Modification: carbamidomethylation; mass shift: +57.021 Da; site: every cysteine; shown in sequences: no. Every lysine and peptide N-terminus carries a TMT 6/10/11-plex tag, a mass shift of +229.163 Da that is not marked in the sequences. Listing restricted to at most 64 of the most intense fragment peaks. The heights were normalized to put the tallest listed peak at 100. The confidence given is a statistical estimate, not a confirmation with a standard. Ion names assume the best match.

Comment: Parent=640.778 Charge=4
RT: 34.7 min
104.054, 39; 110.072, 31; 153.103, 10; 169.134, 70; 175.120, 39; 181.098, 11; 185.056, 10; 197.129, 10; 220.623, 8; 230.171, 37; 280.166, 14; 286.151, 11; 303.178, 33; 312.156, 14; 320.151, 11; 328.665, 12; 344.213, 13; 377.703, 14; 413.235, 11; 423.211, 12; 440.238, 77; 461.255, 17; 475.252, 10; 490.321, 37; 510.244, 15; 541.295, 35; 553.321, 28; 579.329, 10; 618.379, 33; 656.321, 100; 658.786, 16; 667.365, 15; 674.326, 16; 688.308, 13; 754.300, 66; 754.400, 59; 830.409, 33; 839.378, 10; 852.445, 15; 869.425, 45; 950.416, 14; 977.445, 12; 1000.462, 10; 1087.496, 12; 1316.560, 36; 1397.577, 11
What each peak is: y1 +R at 175.120, y2 +Q at 303.178, y3 +H at 440.238, y3^2+ at 220.623, y4 +I at 553.321, y5 +N at 667.365, y6 +S at 754.400, y6^2+ at 377.703, y7 +D at 869.425, y8 +M at 1000.462, y9 +S at 1087.496, y11 +DN at 1316.560, y11^2+ at 658.786, b1 +N at 344.213, b4 +S(ph)QD at 754.300, y2-NH3 at 286.151, y3-NH3 at 423.211, b2-H3PO4 at 413.235, b3-H3PO4 at 541.295, b4-H3PO4 at 656.321, b6-H3PO4 at 950.416, internal-PV-CO at 169.134, internal-PV at 197.129, internal-PVD at 312.156, immonium M at 104.054, immonium H at 110.072, tag ion at 230.171
Match: NS(ph)QDIT(ph)PVDNSMDSNIHQR (very high, 99%)
Modifications: phosphorylation on S2 and phosphorylation on T6
Theoretical neutral mass: 2559.0665 Da
Explained intensity: 74%
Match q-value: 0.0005
Protein match: Neogenin (Neo1, P97798)
Species: Mus musculus
Order taken from the database: S2-D4, I5-V8, D9-N10

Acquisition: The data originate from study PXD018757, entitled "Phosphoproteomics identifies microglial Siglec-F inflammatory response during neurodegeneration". Taxon: Mus musculus. Experimental condition: method: TMT labelled, phosphopeptide enrichment, LC-MS/MS. Proteolysis was carried out with trypsin. Which fragmentation method? HCD.